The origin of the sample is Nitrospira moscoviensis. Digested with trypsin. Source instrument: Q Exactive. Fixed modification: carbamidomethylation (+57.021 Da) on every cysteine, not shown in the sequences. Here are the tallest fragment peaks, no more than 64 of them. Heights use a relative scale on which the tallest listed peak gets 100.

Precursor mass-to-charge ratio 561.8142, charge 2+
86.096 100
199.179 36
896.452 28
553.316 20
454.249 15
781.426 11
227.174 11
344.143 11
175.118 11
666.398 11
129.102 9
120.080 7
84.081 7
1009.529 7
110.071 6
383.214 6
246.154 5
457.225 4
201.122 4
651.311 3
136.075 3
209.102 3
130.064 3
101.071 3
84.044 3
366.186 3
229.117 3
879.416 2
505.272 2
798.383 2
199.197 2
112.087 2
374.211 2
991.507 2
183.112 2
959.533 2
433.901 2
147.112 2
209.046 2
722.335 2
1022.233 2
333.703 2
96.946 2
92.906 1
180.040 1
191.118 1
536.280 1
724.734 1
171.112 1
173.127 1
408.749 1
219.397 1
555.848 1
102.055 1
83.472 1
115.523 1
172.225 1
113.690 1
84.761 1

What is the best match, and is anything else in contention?
ILDDIVAHAR
Estimated probability: 99%

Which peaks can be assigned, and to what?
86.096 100 immonium L/I
199.179 36 a2
896.452 28 y8
553.316 20 y5
454.249 15 y4
781.426 11 y7
227.174 11 b2
344.143 11 internal LDD
175.118 11 y1
666.398 11 y6
129.102 9 ?
120.080 7 ?
84.081 7 ?
1009.529 7 y9
110.071 6 immonium H
383.214 6 y3
246.154 5 y2
457.225 4 b4
201.122 4 internal LD-CO
651.311 3 ?
136.075 3 ?
209.102 3 internal AH
130.064 3 ?
101.071 3 ?
84.044 3 ?
366.186 3 y3-NH3
229.117 3 internal LD
879.416 2 ?
505.272 2 y9^2+
798.383 2 ?
199.197 2 ?
112.087 2 immonium R-NH3
374.211 2 ?
991.507 2 ?
183.112 2 ?
959.533 2 ?
433.901 2 ?
147.112 2 ?
209.046 2 ?
722.335 2 ?
1022.233 2 ?
333.703 2 y6^2+
96.946 2 ?
92.906 1 ?
180.040 1 ?
191.118 1 ?
536.280 1 ?
724.734 1 ?
171.112 1 internal VA
173.127 1 ?
408.749 1 ?
219.397 1 ?
555.848 1 ?
102.055 1 ?
83.472 1 ?
115.523 1 ?
172.225 1 ?
113.690 1 ?
84.761 1 ?

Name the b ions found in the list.
b2 and b4.